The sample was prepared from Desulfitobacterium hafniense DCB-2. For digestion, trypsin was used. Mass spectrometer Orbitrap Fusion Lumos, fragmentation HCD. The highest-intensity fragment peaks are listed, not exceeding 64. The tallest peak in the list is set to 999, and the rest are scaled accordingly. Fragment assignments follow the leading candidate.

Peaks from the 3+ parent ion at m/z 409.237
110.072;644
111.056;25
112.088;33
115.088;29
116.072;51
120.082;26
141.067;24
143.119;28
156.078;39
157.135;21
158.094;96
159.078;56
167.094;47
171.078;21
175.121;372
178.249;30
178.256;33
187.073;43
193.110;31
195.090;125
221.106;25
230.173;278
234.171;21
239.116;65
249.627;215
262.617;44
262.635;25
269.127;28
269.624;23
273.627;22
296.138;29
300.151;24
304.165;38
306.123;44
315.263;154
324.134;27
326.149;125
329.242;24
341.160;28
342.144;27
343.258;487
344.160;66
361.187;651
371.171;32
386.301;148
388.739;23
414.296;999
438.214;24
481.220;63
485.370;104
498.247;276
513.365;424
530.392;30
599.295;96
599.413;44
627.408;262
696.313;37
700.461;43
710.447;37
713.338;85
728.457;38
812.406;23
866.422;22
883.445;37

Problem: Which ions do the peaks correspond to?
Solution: y1 +R (175.121); y2 +E (304.165); y3 +G (361.187); y4 +H (498.247); y4++ (249.627); y5 +T (599.295); y5++ (300.151); y6 +N (713.338); y7 +V (812.406); y8 +A (883.445); b1 +[+229.1629]-L (343.258); b2 +A (414.296); b3 +V (513.365); b4 +N (627.408); b5 +T (728.457); y1-NH3 (158.094); y3-NH3 (344.160); y4-NH3 (481.220); y6-NH3 (696.313); y8-NH3 (866.422); b5-H2O (710.447); a1 (315.263); a2 (386.301); a3 (485.370); a4 (599.413); a5 (700.461); int. GE-CO (159.078); int. HG-CO (167.094); int. GE (187.073); int. HG (195.090); int. TH-H2O (221.106); int. TH (239.116); int. THG (296.138); int. HGE-H2O (306.123); int. HGE (324.134); imm. H (110.072); imm. R-NH3 (112.088); intact tag (230.173)

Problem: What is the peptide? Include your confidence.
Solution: [+229.1629]-LAVNTHGER
Conf.: 0.99

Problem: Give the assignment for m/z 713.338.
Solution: Peak m/z 713.338 -> y6: the last 6 residues (NTHGER), charge 1+.